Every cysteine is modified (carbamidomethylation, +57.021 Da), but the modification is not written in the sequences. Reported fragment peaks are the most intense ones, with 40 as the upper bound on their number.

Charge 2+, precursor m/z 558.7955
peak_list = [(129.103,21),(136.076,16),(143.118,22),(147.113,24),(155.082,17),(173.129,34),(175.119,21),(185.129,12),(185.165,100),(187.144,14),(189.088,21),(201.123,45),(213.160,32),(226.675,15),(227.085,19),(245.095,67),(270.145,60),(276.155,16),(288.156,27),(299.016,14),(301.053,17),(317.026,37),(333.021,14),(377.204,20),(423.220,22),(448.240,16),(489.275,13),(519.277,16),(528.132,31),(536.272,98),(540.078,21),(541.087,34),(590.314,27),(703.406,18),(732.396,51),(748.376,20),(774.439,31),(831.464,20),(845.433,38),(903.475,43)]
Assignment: SLAPGMALGSGR
Estimated confidence: 90%
Next best: none in contention
PTMs: none
Theoretical neutral mass: 1115.5757 Da
Error: +0.6 ppm
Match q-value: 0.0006
Taxon: Homo sapiens
Precursor neutral mass: 1115.576 Da
Residues the ladder does not order: S1-L2, G5-A7, L8-G11
Annotated peaks:
201.12	b2
845.43	y9
173.13	a2
423.22	y9^2
175.12	y1
748.38	y8
489.28	y5

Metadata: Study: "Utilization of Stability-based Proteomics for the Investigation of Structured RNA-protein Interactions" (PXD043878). Source organism: Homo sapiens. Experimental condition: strain: LNCaP; material: nuclear lysate. Protein cleavage by trypsin. MS2 spectra: HCD, acquired on Orbitrap Exploris 480.